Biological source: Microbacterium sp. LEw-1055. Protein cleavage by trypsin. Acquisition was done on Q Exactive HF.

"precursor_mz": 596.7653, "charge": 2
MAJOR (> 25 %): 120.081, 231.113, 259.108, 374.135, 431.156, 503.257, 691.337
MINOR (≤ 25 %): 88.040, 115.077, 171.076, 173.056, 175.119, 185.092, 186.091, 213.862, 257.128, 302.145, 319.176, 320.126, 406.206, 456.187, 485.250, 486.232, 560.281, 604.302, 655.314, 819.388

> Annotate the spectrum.
ion	m/z
imm(D)	88.040
imm(F)	120.081
DG internal	173.056
y1	175.119
PS internal	185.092
a2	231.113
b2	259.108
y3-17	302.145
y3	319.176
FDG internal	320.126
b3	374.135
y4	406.206
b4	431.156
y5-18	485.250
y5-17	486.232
y5	503.257
y6	604.302
y7	691.337
y9	819.388

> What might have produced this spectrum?
(pyro)-QFDGASTPSGSR (confidence 0.99)

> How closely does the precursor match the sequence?
Referenced to the computed m/z of 596.7651, the error is +0.3 ppm.

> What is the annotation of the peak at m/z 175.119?
The ion observed at m/z 175.119 is y1. It represents the last residue (R), charge 1+.

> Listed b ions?
b2, b3 and b4.

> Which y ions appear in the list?
y1, y3, y4, y5, y6, y7 and y9.